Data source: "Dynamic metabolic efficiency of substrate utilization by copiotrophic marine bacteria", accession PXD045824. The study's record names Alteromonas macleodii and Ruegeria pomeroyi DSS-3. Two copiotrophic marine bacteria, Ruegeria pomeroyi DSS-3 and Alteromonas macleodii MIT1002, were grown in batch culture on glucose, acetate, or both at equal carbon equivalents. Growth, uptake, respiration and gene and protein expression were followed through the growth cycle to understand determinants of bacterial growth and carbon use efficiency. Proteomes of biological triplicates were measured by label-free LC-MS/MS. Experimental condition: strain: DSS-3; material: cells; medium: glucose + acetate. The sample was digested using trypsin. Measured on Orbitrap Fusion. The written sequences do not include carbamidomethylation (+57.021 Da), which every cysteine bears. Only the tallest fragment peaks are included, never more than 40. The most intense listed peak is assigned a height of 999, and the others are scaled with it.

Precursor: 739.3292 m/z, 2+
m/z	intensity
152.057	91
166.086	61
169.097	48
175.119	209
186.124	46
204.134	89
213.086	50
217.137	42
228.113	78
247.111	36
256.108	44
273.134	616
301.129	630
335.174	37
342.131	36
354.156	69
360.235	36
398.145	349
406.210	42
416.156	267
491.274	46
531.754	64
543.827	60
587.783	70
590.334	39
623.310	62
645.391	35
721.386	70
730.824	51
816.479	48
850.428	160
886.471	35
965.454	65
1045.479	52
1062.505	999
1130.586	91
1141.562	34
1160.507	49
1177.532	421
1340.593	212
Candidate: HYDPDEMVMGKR
P(correct): 99%
Mods: none | Calculated mass: 1476.6490 Da | Explained intensity: 80% | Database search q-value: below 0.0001 | Order not shown by the fragments: M7-V8, G10-K11
Explained peaks:
152.057	91	n/a
166.086	61	n/a
169.097	48	n/a
175.119	209	y1
186.124	46	int GK
204.134	89	n/a
213.086	50	int DP
217.137	42	n/a
228.113	78	n/a
247.111	36	n/a
256.108	44	n/a
273.134	616	a2
301.129	630	b2
335.174	37	n/a
342.131	36	int PDE
354.156	69	n/a
360.235	36	y3
398.145	349	b3-H2O
406.210	42	n/a
416.156	267	b3
491.274	46	y4
531.754	64	y9++
543.827	60	n/a
587.783	70	n/a
590.334	39	n/a
623.310	62	n/a
645.391	35	n/a
721.386	70	y6
730.824	51	parent-NH3++
816.479	48	n/a
850.428	160	y7
886.471	35	n/a
965.454	65	y8
1045.479	52	y9-NH3
1062.505	999	y9
1130.586	91	n/a
1141.562	34	n/a
1160.507	49	y10-NH3
1177.532	421	y10
1340.593	212	y11